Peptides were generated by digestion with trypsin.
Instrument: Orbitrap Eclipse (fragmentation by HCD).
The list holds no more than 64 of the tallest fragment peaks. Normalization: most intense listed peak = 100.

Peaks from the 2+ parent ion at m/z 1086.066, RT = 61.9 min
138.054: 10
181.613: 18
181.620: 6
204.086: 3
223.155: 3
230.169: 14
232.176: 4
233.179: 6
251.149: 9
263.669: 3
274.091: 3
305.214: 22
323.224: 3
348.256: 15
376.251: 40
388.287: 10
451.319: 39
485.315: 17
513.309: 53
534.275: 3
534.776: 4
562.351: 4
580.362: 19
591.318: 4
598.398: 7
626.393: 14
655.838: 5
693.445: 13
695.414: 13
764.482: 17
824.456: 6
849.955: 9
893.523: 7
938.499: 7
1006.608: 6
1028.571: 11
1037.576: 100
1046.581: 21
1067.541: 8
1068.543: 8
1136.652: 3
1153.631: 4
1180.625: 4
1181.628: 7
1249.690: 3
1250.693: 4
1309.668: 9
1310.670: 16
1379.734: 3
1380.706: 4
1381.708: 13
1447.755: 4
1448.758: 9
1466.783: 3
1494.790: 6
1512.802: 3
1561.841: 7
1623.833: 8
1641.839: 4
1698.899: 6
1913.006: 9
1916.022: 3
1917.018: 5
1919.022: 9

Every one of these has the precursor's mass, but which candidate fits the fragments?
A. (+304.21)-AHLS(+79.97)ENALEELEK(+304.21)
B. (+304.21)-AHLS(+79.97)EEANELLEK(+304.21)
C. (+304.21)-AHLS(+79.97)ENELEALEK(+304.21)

The answer is C. Matched fragment ions of the b and y series: 7 for A, 7 for B and 10 for C.

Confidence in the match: near certain, 99%
Labelled peaks: 513.309 b2 | 376.251 b1 | 451.319 y1 | 305.214 intact tag | 580.362 y2 | 485.315 a2 | 764.482 y4 | 348.256 a1 | 626.393 b3 | 693.445 y3 | 695.414 b4-H3PO4 | 1309.668 b9-H3PO4 | 251.149 internal HL | 1068.543 b7-H3PO4 13C | 1067.541 b7-H3PO4 | 598.398 a3 | 893.523 y5 | 938.499 b6-H3PO4 | 1006.608 y6 | 824.456 b5-H3PO4 | 1250.693 y8 13C | 1180.625 b8-H3PO4 | 534.776 b7-H3PO4 2+ 13C | 1380.706 b10-H3PO4 | 562.351 y2-H2O | 1447.755 y10-H3PO4 | 534.275 b7-H3PO4 2+ | 1249.690 y8 | 223.155 internal HL-CO